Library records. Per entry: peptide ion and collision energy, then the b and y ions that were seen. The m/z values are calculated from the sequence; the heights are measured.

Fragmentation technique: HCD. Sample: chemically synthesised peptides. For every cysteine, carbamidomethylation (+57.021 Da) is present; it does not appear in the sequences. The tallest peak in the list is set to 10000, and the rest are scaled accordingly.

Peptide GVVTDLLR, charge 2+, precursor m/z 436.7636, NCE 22
157.097: 3108 = b2
175.119: 316 = y1
256.166: 1754 = b3
288.203: 331 = y2
309.184: 111 = y5++
357.213: 531 = b4
358.719: 3813 = y6++
401.287: 814 = y3
408.253: 91 = y7++
472.240: 69 = b5
516.314: 3145 = y4
585.324: 66 = b6
617.362: 10000 = y5
698.408: 322 = b7
716.430: 8760 = y6

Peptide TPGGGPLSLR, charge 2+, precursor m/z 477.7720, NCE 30
175.119: 503 = y1
199.108: 955 = b2
256.129: 348 = b3
288.203: 137 = y2
293.190: 299 = y5++
313.151: 142 = b4
321.700: 117 = y6++
370.172: 125 = b5
375.235: 428 = y3
427.248: 10000 = y9++
488.319: 184 = y4
585.372: 939 = y5
642.393: 623 = y6
699.415: 1348 = y7
756.436: 4531 = y8
853.489: 452 = y9

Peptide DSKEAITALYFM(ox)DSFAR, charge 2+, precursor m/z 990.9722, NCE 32
175.119: 883 = y1
331.161: 2350 = b3
460.204: 6162 = b4
480.257: 5244 = y4
531.241: 8589 = b5
595.283: 678 = y5
644.325: 6187 = b6
742.319: 800 = y6
745.373: 1129 = b7
816.410: 2629 = b8
889.387: 3630 = y7
889.943: 771 = y15++
929.494: 1921 = b9
933.459: 852 = y16++
1052.451: 6035 = y8
1165.535: 4841 = y9
1236.572: 4077 = y10
1337.620: 10000 = y11
1450.703: 2426 = y12
1521.741: 962 = y13

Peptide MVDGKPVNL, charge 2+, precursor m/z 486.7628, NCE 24
132.102: 331 = y1
231.116: 3315 = b2
246.145: 368 = y2
346.143: 399 = b3
403.165: 53 = b4
442.266: 975 = y4
531.260: 130 = b5
570.361: 123 = y5
627.382: 1000 = y6
727.381: 510 = b7
742.409: 10000 = y7
841.478: 2144 = y8

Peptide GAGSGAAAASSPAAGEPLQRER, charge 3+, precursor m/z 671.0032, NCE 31
129.066: 916 = b2
175.119: 576 = y1
186.087: 753 = b3
273.119: 1055 = b4
330.141: 437 = b5
399.733: 276 = y6++
401.178: 504 = b6
472.215: 652 = b7
543.252: 504 = b8
612.328: 1304 = y11++
614.289: 315 = b9
655.844: 951 = y12++
699.360: 4292 = y13++
734.879: 6929 = y14++
770.397: 9907 = y15++
798.458: 573 = y6
805.916: 10000 = y16++
841.434: 3235 = y17++
869.945: 4355 = y18++
913.461: 1171 = y19++
941.972: 812 = y20++

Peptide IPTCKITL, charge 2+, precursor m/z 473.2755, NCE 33
132.102: 1164 = y1
211.144: 544 = b2
233.150: 2267 = y2
300.662: 165 = b5++
312.192: 101 = b3
368.207: 90 = y6++
407.728: 1245 = b7++
416.733: 10000 = y7++
472.222: 81 = b4
474.329: 682 = y4
600.317: 3149 = b5
634.359: 1613 = y5
713.401: 373 = b6
735.407: 2356 = y6
814.449: 607 = b7
832.460: 1847 = y7

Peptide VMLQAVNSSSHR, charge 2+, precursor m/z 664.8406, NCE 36
175.119: 2256 = y1
231.116: 5391 = b2
312.178: 555 = y2
344.200: 1050 = b3
399.210: 834 = y3
486.242: 748 = y4
543.296: 731 = b5
573.274: 1715 = y5
615.306: 701 = y11++
687.317: 5830 = y6
786.385: 4702 = y7
857.422: 10000 = y8
985.481: 4712 = y9
1098.565: 2979 = y10
1229.606: 536 = y11

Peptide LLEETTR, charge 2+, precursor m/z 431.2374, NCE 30
175.119: 772 = y1
227.175: 2098 = b2
276.167: 341 = y2
356.218: 206 = b3
374.695: 236 = y6++
377.214: 918 = y3
506.257: 1967 = y4
635.299: 10000 = y5
748.384: 2607 = y6

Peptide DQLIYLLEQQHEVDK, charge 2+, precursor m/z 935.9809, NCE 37
147.113: 314 = y1
244.093: 10000 = b2
262.140: 446 = y2
357.177: 4316 = b3
361.208: 329 = y3
470.261: 724 = b4
490.251: 325 = y4
627.310: 1170 = y5
633.324: 191 = b5
755.368: 183 = y6
883.427: 282 = y7
1012.469: 455 = y8
1125.553: 504 = y9
1238.638: 502 = y10
1401.701: 540 = y11
1514.785: 160 = y12

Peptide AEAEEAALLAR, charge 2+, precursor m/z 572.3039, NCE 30
175.119: 632 = y1
201.087: 10000 = b2
246.156: 1401 = y2
272.124: 2773 = b3
307.703: 57 = y6++
359.240: 1951 = y3
372.224: 76 = y7++
401.167: 1274 = b4
436.745: 106 = y8++
472.324: 2067 = y4
530.209: 359 = b5
536.785: 38 = y10++
543.361: 3545 = y5
601.246: 243 = b6
614.398: 4580 = y6
672.284: 198 = b7
743.441: 4712 = y7
785.368: 98 = b8
872.484: 2771 = y8
898.452: 13 = b9
943.521: 4985 = y9
1072.563: 60 = y10

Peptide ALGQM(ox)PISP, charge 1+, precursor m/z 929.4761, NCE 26
203.103: 1449 = y2
370.208: 924 = b4
413.239: 6035 = y4
517.244: 10000 = b5
560.275: 1477 = y5
727.381: 5288 = b7
814.413: 8970 = b8

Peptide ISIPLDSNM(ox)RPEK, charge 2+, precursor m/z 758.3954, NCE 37
147.113: 780 = y1
201.123: 5737 = b2
276.155: 176 = y2
314.207: 109 = b3
373.208: 1438 = y3
411.260: 166 = b4
439.213: 560 = y7++
496.727: 1292 = y8++
529.309: 958 = y4
553.269: 1384 = y9++
601.795: 10000 = y10++
658.337: 504 = y11++
676.345: 539 = y5
701.853: 98 = y12++
726.403: 811 = b7
790.388: 595 = y6
877.420: 3333 = y7
992.447: 5200 = y8
1105.531: 2212 = y9
1202.583: 5327 = y10
1315.667: 143 = y11
1402.699: 103 = y12